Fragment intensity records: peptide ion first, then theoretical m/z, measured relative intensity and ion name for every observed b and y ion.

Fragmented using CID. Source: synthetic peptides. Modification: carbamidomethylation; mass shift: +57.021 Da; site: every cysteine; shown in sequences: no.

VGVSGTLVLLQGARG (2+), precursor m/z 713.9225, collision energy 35
[232.140,81] "y2"
[256.166,32] "b3"
[303.178,97] "y3"
[343.198,48] "b4"
[360.199,645] "y4"
[400.219,16] "b5"
[488.258,742] "y5"
[501.267,48] "b6"
[514.317,32] "y10^2"
[542.827,48] "y11^2"
[586.343,113] "y12^2"
[601.342,823] "y6"
[614.351,371] "b7"
[635.878,81] "y13^2"
[664.388,81] "y14^2"
[676.406,1000] "b14^2"
[813.494,903] "y8"
[826.503,468] "b9"
[926.578,387] "y9"
[939.587,403] "b10"
[1027.626,145] "y10"
[1067.646,500] "b11"
[1084.647,242] "y11"
[1124.667,97] "b12"
[1171.679,210] "y12"
[1195.704,145] "b13"

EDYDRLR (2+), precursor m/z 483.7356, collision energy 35
[175.119,56] "y1"
[288.203,42] "y2"
[361.701,1000] "y5^2"
[419.214,183] "y6^2"
[444.304,127] "y3"
[523.167,14] "b4"
[679.268,14] "b5"
[792.352,28] "b6"

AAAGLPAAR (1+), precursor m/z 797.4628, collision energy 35
[246.156,31] "y2"
[271.140,94] "b4"
[384.224,375] "b5"
[414.246,1000] "y4"
[481.277,281] "b6"
[527.330,281] "y5"
[552.314,250] "b7"
[584.352,344] "y6"
[623.351,250] "b8"
[655.389,438] "y7"
[726.426,188] "y8"

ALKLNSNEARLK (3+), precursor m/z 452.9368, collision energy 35
[157.115,110] "b3^2"
[185.128,80] "b2"
[244.171,50] "y4^2"
[365.714,40] "y6^2"
[371.216,20] "b7^2"
[409.230,140] "y7^2"
[416.298,30] "y3"
[426.307,10] "b4"
[435.738,60] "b8^2"
[466.251,290] "y8^2"
[487.335,80] "y4"
[522.793,30] "y9^2"
[540.350,50] "b5"
[549.307,30] "b10^2"
[586.841,1000] "y10^2"
[605.849,70] "b11^2"
[616.378,30] "y5"
[627.382,10] "b6"
[643.383,130] "y11^2"
[730.421,20] "y6"
[817.453,20] "y7"

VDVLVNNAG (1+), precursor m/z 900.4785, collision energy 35
[314.171,60] "b3"
[375.162,60] "y4"
[427.255,224] "b4"
[474.231,104] "y5"
[526.324,284] "b5"
[587.315,104] "y6"
[640.366,149] "b6"
[686.383,90] "y7"
[754.409,328] "b7"
[825.446,1000] "b8"

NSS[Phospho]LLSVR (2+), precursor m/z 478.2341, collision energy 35
[175.119,190] "y1"
[202.082,170] "b2"
[237.655,10] "y4^2"
[274.187,150] "y2"
[361.219,1000] "y3"
[369.081,100] "b3"
[377.697,40] "y6^2"
[421.213,350] "y7^2"
[474.303,150] "y4"
[587.388,300] "y5"
[595.249,270] "b5"
[682.281,20] "b6"
[754.386,390] "y6"
[781.349,40] "b7"
[841.418,50] "y7"

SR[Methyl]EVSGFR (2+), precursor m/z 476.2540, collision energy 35
[175.119,320] "y1"
[258.156,80] "b2"
[283.158,30] "y5^2"
[287.153,30] "b5^2"
[315.664,10] "b6^2"
[322.187,60] "y2"
[379.209,100] "y3"
[387.199,200] "b3"
[389.198,10] "b7^2"
[432.738,70] "y7^2"
[466.241,320] "y4"
[486.267,120] "b4"
[565.309,560] "y5"
[573.299,200] "b5"
[630.321,420] "b6"
[694.352,1000] "y6"
[777.389,950] "b7"

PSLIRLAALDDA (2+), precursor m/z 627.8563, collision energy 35
[185.092,50] "b2"
[205.082,40] "y2"
[298.176,50] "b3"
[320.109,130] "y3"
[340.726,10] "b6^2"
[376.245,40] "b7^2"
[411.260,130] "b4"
[433.193,130] "y4"
[468.305,150] "b9^2"
[504.230,210] "y5"
[525.819,820] "b10^2"
[535.814,10] "y10^2"
[567.361,150] "b5"
[575.267,70] "y6"
[583.332,1000] "b11^2"
[680.445,110] "b6"
[688.351,50] "y7"
[751.482,720] "b7"
[822.520,500] "b8"
[844.452,130] "y8"
[935.604,540] "b9"
[957.536,100] "y9"
[1050.631,130] "b10"
[1070.620,90] "y10"
[1157.652,50] "y11"

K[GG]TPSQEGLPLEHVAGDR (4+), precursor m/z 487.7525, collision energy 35
[175.119,20] "y1"
[264.642,20] "b4^2"
[327.670,10] "y6^2"
[328.672,50] "b5^2"
[331.842,530] "y9^3"
[344.193,110] "b2"
[347.167,20] "y3"
[369.537,40] "y10^3"
[392.191,30] "y7^2"
[393.193,230] "b6^2"
[418.204,40] "y4"
[421.704,80] "b7^2"
[431.558,40] "y12^3"
[441.246,10] "b3"
[448.733,60] "y8^2"
[474.244,80] "y13^3"
[478.246,830] "b8^2"
[497.259,1000] "y9^2"
[510.935,20] "b13^3"
[517.273,40] "y5"
[526.772,30] "b9^2"
[528.278,30] "b4"
[534.614,20] "b14^3"
[535.606,120] "y15^3"
[553.801,120] "y10^2"
[582.312,720] "y11^2"
[583.314,110] "b10^2"
[591.964,10] "b16^3"
[646.833,220] "y12^2"
[647.836,220] "b11^2"
[654.332,30] "y6"
[656.336,40] "b5"
[783.374,20] "y7"
[785.379,10] "b6"
[842.400,70] "b7"
[955.484,50] "b8"

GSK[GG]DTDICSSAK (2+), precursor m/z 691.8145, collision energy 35
[218.150,20] "y2"
[305.182,70] "y3"
[333.168,50] "y6^2"
[359.654,20] "b6^2"
[387.199,280] "b3"
[392.214,220] "y4"
[441.205,40] "y8^2"
[496.211,110] "b8^2"
[498.719,30] "y9^2"
[502.226,300] "b4"
[539.727,50] "b9^2"
[552.245,670] "y5"
[583.243,30] "b10^2"
[603.273,130] "b5"
[618.762,270] "b11^2"
[619.788,1000] "y10^2"
[663.304,330] "y11^2"
[665.329,860] "y6"
[718.300,220] "b6"
[780.356,410] "y7"
[831.384,370] "b7"
[881.403,600] "y8"
[991.415,160] "b8"
[996.430,960] "y9"
[1078.447,70] "b9"
[1165.479,40] "b10"
[1236.516,150] "b11"
[1238.568,60] "y10"

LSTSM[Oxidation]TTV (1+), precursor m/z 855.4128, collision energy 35
[302.171,39] "b3"
[320.182,20] "y3"
[389.203,78] "b4"
[467.217,177] "y4"
[536.238,490] "b5"
[554.249,392] "y5"
[637.286,1000] "b6"
[655.297,471] "y6"
[738.334,726] "b7"

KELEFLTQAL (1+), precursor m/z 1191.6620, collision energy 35
[371.229,10] "b3"
[500.271,40] "b4"
[647.340,80] "b5"
[692.398,30] "y6"
[760.424,310] "b6"
[821.440,10] "y7"
[861.472,240] "b7"
[934.524,10] "y8"
[989.530,600] "b8"
[1060.567,1000] "b9"